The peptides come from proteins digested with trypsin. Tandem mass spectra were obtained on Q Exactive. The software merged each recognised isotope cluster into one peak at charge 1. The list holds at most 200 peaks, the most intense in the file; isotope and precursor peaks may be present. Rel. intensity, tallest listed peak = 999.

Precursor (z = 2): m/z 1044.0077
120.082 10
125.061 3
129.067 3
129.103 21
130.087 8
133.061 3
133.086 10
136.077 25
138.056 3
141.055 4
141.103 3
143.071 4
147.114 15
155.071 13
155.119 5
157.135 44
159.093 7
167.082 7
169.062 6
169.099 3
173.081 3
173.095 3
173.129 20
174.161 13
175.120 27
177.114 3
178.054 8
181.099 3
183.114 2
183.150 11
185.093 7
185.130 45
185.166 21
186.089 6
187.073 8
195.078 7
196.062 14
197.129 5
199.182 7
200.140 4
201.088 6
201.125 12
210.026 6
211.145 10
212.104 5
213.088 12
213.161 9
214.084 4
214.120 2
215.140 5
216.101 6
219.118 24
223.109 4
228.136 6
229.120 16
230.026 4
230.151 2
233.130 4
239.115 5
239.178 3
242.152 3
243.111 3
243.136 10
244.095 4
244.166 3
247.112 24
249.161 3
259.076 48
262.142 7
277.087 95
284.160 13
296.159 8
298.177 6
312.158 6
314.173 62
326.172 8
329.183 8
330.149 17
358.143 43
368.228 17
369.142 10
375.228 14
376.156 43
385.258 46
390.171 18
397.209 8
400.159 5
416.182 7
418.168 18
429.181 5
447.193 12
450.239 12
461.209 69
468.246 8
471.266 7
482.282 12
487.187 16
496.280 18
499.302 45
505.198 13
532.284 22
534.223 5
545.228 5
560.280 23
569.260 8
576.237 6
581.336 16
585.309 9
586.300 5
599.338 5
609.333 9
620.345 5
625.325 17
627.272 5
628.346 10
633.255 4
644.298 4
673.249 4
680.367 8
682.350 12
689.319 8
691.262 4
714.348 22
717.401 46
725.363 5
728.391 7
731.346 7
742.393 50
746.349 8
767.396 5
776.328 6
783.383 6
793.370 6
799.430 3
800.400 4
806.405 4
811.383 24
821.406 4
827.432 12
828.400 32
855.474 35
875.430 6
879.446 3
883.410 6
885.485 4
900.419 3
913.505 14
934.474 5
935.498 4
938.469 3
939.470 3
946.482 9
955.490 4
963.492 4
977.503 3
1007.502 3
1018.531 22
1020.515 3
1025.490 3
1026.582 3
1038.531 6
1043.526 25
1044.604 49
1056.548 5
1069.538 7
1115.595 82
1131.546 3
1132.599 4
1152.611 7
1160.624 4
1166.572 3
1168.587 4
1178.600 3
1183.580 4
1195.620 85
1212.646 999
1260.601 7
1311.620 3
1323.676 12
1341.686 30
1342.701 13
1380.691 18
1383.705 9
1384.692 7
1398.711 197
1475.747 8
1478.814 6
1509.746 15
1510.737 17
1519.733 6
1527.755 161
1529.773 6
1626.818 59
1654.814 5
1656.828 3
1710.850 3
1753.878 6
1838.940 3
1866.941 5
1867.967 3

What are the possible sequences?
AIEM[Oxidation]VEGEPPYLNENPLR (prob. 0.99)

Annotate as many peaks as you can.
136.077: immonium Y | 157.135: a2 | 169.062: int EG-H2O | 175.120: y1 | 183.150: int PL-CO | 185.130: b2 | 187.073: int EG | 200.140: int LN-CO | 201.125: int VE-CO | 211.145: int PL | 212.104: int NP | 215.140: int IE-CO | 216.101: int NE-CO | 219.118: int M[Oxidation]V-CO | 228.136: int LN | 229.120: int VE | 243.136: int IE | 244.095: int NE | 247.112: int M[Oxidation]V | 259.076: int EM[Oxidation]-H2O | 277.087: int EM[Oxidation] | 296.159: b3-H2O | 314.173: b3 | 358.143: int EM[Oxidation]V-H2O | 368.228: y3-NH3 | 376.156: int EM[Oxidation]V | 385.258: y3 | 390.171: int IEM[Oxidation] | 397.209: b4-CH4SO | 461.209: b4 | 471.266: int PPYL | 496.280: b5-CH4SO | 499.302: y4 | 505.198: int EM[Oxidation]VE | 532.284: a5 | 560.280: b5 | 585.309: int PPYLN | 625.325: b6-CH4SO | 628.346: y5 | 682.350: b7-CH4SO | 689.319: b6 | 714.348: int PPYLNE | 725.363: y6-NH3 | 731.346: int PYLNEN | 742.393: y6 | 746.349: b7 | 855.474: y7 | 1018.531: y8 | 1115.595: y9 | 1195.620: y10-NH3 | 1212.646: y10 | 1323.676: y11-H2O | 1341.686: y11 | 1380.691: y12-H2O | 1398.711: y12 | 1509.746: y13-H2O | 1510.737: y13-NH3 | 1527.755: y13 | 1626.818: y14

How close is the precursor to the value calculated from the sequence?
Compared with the calculated m/z (1044.0093), the error amounts to -1.6 ppm.

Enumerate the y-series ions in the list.
y1, y3, y4, y5, y6, y7, y8, y9, y10, y11, y12, y13 and y14.

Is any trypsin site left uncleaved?
Zero missed sites.

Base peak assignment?
At m/z 1212.646: y10, corresponding to the last 10 residues (PPYLNENPLR), charge 1+.